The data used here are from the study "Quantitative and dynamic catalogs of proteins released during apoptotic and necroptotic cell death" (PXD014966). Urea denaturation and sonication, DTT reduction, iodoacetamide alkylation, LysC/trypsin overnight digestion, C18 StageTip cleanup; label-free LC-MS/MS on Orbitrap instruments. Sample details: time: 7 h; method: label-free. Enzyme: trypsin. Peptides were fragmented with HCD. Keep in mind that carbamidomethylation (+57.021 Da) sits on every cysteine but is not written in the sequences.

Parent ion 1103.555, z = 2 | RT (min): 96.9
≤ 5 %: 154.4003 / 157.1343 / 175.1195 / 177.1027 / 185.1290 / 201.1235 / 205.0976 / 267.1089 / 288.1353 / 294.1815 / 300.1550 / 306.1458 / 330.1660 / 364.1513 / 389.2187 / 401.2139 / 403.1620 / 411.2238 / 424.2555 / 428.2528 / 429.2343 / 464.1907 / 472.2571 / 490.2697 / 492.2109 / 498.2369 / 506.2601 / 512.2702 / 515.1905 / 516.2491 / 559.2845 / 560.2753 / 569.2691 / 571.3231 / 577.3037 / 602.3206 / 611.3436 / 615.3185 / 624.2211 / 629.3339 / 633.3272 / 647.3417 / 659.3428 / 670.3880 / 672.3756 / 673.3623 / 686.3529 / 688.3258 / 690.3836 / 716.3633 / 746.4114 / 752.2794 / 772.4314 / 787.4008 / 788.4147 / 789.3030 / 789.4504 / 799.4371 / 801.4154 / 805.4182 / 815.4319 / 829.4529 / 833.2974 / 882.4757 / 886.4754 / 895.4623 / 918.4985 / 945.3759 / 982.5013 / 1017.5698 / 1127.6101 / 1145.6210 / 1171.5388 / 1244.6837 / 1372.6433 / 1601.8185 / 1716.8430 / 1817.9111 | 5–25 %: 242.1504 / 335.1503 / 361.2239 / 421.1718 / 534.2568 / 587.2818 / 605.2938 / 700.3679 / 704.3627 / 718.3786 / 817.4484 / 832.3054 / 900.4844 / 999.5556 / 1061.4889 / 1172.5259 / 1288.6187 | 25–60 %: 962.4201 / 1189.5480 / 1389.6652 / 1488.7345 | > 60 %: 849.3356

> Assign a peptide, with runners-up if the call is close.
ALGFTDIVTVQVLPQCECR (prob. 0.99)

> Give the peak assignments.
- a(2), 157.13
- y(1), 175.12
- int GF-CO, 177.10
- b(2), 185.13
- int VT, 201.12
- int GF, 205.10
- b(3), 242.15
- int GFT-H2O, 288.14
- int GFT, 306.15
- int TDI, 330.17
- y(2), 335.15
- a(4), 361.22
- int FTD, 364.15
- b(4), 389.22
- int GFTD, 421.17
- int VTVQ, 428.25
- int TDIV, 429.23
- y(3), 464.19
- b(5)-H2O, 472.26
- b(5), 490.27
- int PQCE, 515.19
- a(6), 577.30
- b(6)-H2O, 587.28
- b(6), 605.29
- y(4), 624.22
- a(7), 690.38
- b(7)-H2O, 700.37
- b(7), 718.38
- y(5), 752.28
- a(8), 789.45
- b(8)-H2O, 799.44
- y(13)^2+, 801.42
- b(8), 817.45
- y(6)-NH3, 832.31
- y(6), 849.34
- b(9)-H2O, 900.48
- b(9), 918.50
- y(7), 962.42
- b(10)-H2O, 999.56
- b(10), 1017.57
- y(8), 1061.49
- b(11)-H2O, 1127.61
- b(11), 1145.62
- y(9)-H2O, 1171.54
- y(9)-NH3, 1172.53
- y(9), 1189.55
- b(12), 1244.68
- y(10), 1288.62
- y(11)-NH3, 1372.64
- y(11), 1389.67
- y(12), 1488.73
- y(13), 1601.82
- y(14), 1716.84